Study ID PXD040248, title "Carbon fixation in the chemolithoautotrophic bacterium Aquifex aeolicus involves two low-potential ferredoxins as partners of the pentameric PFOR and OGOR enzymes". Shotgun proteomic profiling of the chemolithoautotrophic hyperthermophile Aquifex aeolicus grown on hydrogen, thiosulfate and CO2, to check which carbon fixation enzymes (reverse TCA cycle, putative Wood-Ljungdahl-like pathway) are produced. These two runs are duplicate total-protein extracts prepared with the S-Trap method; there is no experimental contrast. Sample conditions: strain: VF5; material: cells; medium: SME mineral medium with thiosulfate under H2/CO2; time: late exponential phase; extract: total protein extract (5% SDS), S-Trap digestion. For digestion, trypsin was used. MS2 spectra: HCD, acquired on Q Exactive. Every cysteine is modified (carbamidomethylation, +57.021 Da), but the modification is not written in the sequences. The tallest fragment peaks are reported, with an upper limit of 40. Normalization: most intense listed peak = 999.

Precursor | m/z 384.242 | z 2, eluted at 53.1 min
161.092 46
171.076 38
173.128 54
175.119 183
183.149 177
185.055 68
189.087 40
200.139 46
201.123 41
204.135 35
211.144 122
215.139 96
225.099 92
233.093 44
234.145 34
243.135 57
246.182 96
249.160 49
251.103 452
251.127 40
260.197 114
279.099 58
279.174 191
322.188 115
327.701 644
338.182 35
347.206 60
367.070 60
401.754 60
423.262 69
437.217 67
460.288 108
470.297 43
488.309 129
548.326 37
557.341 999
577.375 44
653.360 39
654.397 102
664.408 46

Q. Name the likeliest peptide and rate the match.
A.
1) IPPLTAR: 98%

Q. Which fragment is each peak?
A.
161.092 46 n/a
171.076 38 n/a
173.128 54 n/a
175.119 183 y1
183.149 177 a2
185.055 68 n/a
189.087 40 n/a
200.139 46 n/a
201.123 41 n/a
204.135 35 n/a
211.144 122 b2
215.139 96 internal-LT
225.099 92 n/a
233.093 44 n/a
234.145 34 n/a
243.135 57 n/a
246.182 96 n/a
249.160 49 n/a
251.103 452 n/a
251.127 40 n/a
260.197 114 n/a
279.099 58 n/a
279.174 191 y5 2+
322.188 115 n/a
327.701 644 y6 2+
338.182 35 n/a
347.206 60 y3
367.070 60 n/a
401.754 60 n/a
423.262 69 n/a
437.217 67 n/a
460.288 108 y4
470.297 43 n/a
488.309 129 n/a
548.326 37 n/a
557.341 999 y5
577.375 44 n/a
653.360 39 n/a
654.397 102 y6
664.408 46 n/a

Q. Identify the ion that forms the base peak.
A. m/z 557.341 is labelled y5, which refers to the last 5 residues (PLTAR), charge 1+.

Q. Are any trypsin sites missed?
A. No.

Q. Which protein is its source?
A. Outer membrane protein c (oprC, O66812), residues 577 to 583.

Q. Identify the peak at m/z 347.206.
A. The signal at m/z 347.206 corresponds to y3, namely the last 3 residues (TAR), charge 1+.